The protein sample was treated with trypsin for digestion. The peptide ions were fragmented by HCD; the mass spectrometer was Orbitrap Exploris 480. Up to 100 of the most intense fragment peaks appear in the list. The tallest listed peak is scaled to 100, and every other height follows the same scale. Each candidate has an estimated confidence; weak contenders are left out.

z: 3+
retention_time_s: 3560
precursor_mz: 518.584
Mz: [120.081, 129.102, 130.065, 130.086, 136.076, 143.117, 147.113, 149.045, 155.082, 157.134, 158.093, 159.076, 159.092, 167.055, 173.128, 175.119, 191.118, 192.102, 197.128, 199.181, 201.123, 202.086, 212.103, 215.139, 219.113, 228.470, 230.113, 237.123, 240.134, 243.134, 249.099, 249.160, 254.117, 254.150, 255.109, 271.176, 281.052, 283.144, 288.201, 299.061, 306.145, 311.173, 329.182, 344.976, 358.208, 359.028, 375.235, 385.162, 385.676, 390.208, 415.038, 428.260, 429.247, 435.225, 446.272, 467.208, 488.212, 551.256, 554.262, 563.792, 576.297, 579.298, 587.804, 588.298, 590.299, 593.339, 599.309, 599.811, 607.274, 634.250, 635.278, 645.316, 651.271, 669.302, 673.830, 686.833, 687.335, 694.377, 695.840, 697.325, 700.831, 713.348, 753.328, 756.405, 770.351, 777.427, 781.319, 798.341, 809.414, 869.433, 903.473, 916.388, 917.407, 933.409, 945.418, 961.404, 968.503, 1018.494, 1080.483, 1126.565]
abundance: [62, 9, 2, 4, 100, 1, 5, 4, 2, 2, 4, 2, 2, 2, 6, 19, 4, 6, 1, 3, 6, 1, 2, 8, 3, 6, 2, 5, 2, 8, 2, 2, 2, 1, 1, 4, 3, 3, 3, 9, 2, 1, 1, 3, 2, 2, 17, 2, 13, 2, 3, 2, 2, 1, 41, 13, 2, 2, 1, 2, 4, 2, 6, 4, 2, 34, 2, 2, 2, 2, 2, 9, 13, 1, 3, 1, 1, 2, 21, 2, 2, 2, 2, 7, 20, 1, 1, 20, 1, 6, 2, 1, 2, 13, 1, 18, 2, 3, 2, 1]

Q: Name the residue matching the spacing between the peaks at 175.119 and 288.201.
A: The two peaks differ by 113.082; this matches leucine or isoleucine (L/I), residue mass 113.084.

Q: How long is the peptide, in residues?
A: 12 residues in total.

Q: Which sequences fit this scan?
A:
* YTDRDFYFASIR (99%)

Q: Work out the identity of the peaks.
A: immonium Y at 136.08 | immonium F at 120.08 | y4+ at 446.27 | y5+ at 593.34 | y11++ at 695.84 | b6+ at 798.34 | a6+ at 770.35 | y1+ at 175.12 | b7+ at 961.40 | y3+ at 375.24 | b5+ at 651.27 | a7+ at 933.41 | y10++ at 645.32 | y6+ at 756.41 | y9++ at 587.80 | internal SI at 201.12 | internal SI-CO at 173.13 | a2+ at 237.12 | y2-NH3+ at 271.18 | y1-NH3+ at 158.09 | internal FA-CO at 191.12 | y2+ at 288.20 | internal FA at 219.11 | y8+ at 1018.49 | y3-NH3+ at 358.21 | y4-NH3+ at 429.25 | y4-H2O+ at 428.26 | b5-NH3+ at 634.25 | y7+ at 903.47 | internal TDRD at 488.21 | internal AS at 159.08 | internal FAS at 306.15 | b6-NH3+ at 781.32 | y11-H2O++ isotope at 687.34 | y11-H2O++ at 686.83

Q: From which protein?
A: Mitochondrial ribosome and complex I assembly factor AltMIEF1 (MIEF1, L0R8F8), residues 25 to 36.

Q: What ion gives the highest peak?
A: Ion: immonium Y. m/z: 136.076. Corresponds to the immonium ion of tyrosine.

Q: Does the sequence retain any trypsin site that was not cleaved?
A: 1 (after R4).